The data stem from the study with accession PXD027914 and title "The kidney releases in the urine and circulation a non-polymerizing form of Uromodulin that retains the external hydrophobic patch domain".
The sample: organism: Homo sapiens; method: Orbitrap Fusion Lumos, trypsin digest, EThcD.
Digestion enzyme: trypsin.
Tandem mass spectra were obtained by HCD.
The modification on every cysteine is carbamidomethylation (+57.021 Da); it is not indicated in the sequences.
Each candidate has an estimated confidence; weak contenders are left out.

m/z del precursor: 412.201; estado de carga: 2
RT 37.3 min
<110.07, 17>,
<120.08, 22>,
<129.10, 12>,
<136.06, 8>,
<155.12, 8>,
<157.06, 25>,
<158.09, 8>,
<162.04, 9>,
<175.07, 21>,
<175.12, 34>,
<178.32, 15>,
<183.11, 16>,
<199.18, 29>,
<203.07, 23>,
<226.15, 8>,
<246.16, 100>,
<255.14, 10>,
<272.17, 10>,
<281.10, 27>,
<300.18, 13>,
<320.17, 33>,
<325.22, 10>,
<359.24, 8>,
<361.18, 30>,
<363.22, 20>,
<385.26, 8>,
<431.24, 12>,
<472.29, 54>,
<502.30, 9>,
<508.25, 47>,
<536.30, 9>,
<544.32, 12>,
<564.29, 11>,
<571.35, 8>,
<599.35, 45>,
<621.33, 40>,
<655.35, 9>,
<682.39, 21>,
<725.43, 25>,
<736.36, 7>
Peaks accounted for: y1 +R = 175.12, y2 +A = 246.16, y3 +D = 361.18, y4 +F = 508.25, y5 +L = 621.33, y6 +D = 736.36, b2 +SD = 203.07, y1-NH3 = 158.09, a2 = 175.07, F immonium = 120.08
Peptide: SDLFDAR [0.99]
Mods: none | Share of listed intensity explained: 40% | Backbone bonds with an ion: 6 of 6